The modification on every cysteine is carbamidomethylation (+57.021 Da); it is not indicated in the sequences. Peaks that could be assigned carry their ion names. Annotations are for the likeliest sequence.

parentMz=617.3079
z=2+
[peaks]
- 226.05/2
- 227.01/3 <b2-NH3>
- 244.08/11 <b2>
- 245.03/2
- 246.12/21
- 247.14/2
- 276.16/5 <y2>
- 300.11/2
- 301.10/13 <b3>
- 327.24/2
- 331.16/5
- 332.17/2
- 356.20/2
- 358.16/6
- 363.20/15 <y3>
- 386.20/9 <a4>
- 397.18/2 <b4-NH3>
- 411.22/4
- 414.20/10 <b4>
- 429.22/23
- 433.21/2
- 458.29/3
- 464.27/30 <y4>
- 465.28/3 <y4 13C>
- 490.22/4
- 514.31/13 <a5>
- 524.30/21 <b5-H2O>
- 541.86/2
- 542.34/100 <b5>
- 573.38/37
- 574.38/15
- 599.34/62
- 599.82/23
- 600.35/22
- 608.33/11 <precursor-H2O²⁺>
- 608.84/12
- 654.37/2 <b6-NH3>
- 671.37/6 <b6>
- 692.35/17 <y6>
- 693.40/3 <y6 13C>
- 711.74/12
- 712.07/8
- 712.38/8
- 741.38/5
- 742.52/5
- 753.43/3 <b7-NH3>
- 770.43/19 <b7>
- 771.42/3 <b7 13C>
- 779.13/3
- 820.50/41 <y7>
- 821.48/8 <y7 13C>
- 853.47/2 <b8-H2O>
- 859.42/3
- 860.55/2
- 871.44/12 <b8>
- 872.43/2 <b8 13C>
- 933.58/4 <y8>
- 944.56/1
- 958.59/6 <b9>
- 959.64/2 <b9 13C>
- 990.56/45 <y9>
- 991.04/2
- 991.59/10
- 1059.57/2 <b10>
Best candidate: DQGLQEVTSTR, probability 99%
Modified residues: none | Error: +1.3 ppm | Intensity explained: 57% | Backbone bonds with an ion: 9 of 10 | Taxon: Acidithiobacillus caldus

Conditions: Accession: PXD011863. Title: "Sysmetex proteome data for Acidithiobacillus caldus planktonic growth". Organism of origin: Acidithiobacillus caldus. Sample details: material: planktonic cells. Digestion: trypsin. Instrument | LTQ Orbitrap Elite. Expect fragment mass errors of up to 0.5 m/z.